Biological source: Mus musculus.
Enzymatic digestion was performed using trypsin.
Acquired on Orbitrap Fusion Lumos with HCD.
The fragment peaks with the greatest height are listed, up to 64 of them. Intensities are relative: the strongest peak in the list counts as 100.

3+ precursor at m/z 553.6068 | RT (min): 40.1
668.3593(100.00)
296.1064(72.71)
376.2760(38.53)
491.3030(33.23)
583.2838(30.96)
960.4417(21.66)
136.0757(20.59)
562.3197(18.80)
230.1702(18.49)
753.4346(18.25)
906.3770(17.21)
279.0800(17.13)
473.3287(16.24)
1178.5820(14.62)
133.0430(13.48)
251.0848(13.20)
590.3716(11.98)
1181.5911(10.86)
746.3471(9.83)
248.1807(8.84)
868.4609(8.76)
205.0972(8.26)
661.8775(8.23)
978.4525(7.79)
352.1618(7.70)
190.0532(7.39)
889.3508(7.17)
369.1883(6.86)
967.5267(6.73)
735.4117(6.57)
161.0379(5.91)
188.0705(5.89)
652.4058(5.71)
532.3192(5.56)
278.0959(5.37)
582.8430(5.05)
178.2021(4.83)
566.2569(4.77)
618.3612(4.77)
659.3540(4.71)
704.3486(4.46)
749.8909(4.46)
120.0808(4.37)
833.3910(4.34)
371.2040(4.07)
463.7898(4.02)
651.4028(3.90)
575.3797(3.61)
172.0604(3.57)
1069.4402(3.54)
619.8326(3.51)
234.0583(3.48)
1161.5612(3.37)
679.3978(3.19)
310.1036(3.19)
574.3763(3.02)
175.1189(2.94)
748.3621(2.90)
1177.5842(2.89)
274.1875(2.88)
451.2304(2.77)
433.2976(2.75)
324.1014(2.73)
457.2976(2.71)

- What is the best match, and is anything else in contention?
  C(cam)YPDRVDYVDK(tmt) - 99%

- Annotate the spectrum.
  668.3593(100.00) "y(9)^2"
296.1064(72.71) "a(2)"
376.2760(38.53) "y(1)"
491.3030(33.23) "y(2)"
583.2838(30.96) "PDRVD internal"
960.4417(21.66) "?"
136.0757(20.59) "imm(Y)"
562.3197(18.80) "y(7)^2"
230.1702(18.49) "intact tag"
753.4346(18.25) "y(4)"
906.3770(17.21) "b(7)"
279.0800(17.13) "?"
473.3287(16.24) "?"
1178.5820(14.62) "?"
133.0430(13.48) "a(1)"
251.0848(13.20) "?"
590.3716(11.98) "y(3)"
1181.5911(10.86) "?"
746.3471(9.83) "PDRVDY internal"
248.1807(8.84) "?"
868.4609(8.76) "y(5)"
205.0972(8.26) "?"
661.8775(8.23) "?"
978.4525(7.79) "?"
352.1618(7.70) "?"
190.0532(7.39) "?"
889.3508(7.17) "b(7)-17"
369.1883(6.86) "PDR internal"
967.5267(6.73) "y(6)"
735.4117(6.57) "?"
161.0379(5.91) "?"
188.0705(5.89) "?"
652.4058(5.71) "?"
532.3192(5.56) "?"
278.0959(5.37) "?"
582.8430(5.05) "?"
178.2021(4.83) "?"
566.2569(4.77) "?"
618.3612(4.77) "?"
659.3540(4.71) "y(9)-18^2"
704.3486(4.46) "?"
749.8909(4.46) "y(10)^2"
120.0808(4.37) "?"
833.3910(4.34) "?"
371.2040(4.07) "DRV internal"
463.7898(4.02) "?"
651.4028(3.90) "?"
575.3797(3.61) "?"
172.0604(3.57) "?"
1069.4402(3.54) "b(8)"
619.8326(3.51) "y(8)^2"
234.0583(3.48) "?"
1161.5612(3.37) "?"
679.3978(3.19) "?"
310.1036(3.19) "?"
574.3763(3.02) "?"
175.1189(2.94) "?"
748.3621(2.90) "?"
1177.5842(2.89) "?"
274.1875(2.88) "?"
451.2304(2.77) "?"
433.2976(2.75) "?"
324.1014(2.73) "b(2)"
457.2976(2.71) "?"

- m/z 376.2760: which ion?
  Ion: y(1). m/z: 376.2760. Corresponds to the last residue (K), charge 1+.